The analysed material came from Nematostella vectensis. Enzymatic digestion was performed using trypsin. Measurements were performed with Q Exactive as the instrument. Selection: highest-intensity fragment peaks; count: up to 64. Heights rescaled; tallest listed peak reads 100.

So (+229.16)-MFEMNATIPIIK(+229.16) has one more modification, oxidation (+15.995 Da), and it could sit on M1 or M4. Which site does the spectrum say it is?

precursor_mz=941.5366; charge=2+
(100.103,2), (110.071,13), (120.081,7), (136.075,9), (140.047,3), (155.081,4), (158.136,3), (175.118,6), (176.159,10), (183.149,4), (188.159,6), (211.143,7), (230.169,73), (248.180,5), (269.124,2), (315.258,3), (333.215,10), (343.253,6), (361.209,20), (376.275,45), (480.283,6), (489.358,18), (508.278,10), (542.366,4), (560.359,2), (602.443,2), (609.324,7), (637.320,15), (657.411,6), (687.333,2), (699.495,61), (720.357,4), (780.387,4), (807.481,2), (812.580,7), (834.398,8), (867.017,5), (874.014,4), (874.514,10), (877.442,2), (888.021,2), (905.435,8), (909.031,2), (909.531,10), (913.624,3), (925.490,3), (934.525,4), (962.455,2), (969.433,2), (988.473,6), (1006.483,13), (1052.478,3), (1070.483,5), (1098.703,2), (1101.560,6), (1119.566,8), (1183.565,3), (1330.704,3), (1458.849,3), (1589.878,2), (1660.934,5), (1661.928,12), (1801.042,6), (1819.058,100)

With the modification on M4 there is a fit to b1 at 361.209, b2 at 508.278 and b3 at 637.320; with it on M1 there is not. The answer is M4, corresponding to (+229.16)-MFEM(+15.99)NATIPIIK(+229.16).

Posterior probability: 0.99
Fragment matches: 230.169 -> intact tag, 699.495 -> y4, 376.275 -> y1, 361.209 -> b1, 489.358 -> y2, 637.320 -> b3, 1006.483 -> b7-CH4SO, 333.215 -> a1, 508.278 -> b2, 909.531 -> p-CH4SO^2+, 1119.566 -> b8-CH4SO, 834.398 -> b5-CH4SO, 905.435 -> b6-CH4SO, 120.081 -> immonium F, 609.324 -> a3, 812.580 -> y5, 480.283 -> a2, 1070.483 -> b7, 720.357 -> b4-CH4SO, 913.624 -> y6, 1183.565 -> b8, 1052.478 -> b7-H2O, 969.433 -> b6, 602.443 -> y3, 1098.703 -> y8